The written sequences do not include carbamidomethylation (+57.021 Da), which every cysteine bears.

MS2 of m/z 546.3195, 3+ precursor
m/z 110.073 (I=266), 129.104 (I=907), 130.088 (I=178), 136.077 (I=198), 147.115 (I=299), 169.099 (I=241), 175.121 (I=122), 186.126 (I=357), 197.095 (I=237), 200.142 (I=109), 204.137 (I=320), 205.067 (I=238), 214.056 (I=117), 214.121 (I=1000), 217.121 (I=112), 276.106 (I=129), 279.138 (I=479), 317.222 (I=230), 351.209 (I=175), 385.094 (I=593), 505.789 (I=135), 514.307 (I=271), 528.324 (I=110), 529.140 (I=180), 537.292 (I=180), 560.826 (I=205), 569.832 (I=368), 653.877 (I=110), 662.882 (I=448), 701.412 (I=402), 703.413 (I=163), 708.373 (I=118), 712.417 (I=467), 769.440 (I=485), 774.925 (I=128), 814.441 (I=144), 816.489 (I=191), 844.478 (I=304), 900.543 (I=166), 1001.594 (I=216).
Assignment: VNVSVHTAKPGMVIGK [0.99]
PTMs: none | Molecular formula: C72H125N21O20S | Precursor error: +14.4 ppm | Bonds covered: 10 of 15 | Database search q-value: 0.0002 | Neutral mass: 1635.937 Da
Peak labels:
* 110.07 = immonium H
* 129.10 = y1-H2O
* 130.09 = y1-NH3
* 147.12 = y1
* 186.13 = a2
* 197.10 = b2-NH3
* 200.14 = AK internal
* 204.14 = y2
* 214.12 = b2
* 317.22 = y3
* 351.21 = y7^2
* 560.83 = y11-H2O^2
* 569.83 = y11^2
* 653.88 = y13-H2O^2
* 662.88 = y13^2
* 701.41 = y7
* 703.41 = y14-H2O^2
* 712.42 = y14^2
* 769.44 = y15^2
* 900.54 = y9
* 1001.59 = y10

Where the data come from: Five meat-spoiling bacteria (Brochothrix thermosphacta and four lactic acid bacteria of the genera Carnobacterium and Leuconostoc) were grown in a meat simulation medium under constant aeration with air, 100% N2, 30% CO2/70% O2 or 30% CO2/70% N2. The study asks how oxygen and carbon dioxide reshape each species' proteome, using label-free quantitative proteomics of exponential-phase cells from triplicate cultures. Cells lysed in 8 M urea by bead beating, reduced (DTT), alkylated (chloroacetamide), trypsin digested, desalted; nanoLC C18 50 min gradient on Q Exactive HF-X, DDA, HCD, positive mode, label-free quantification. Recorded for this sample: material: bacterial cells; medium: meat simulation medium; time: exponential growth phase. The protein sample was treated with trypsin for digestion. Instrument and fragmentation method: Q Exactive HF-X, HCD.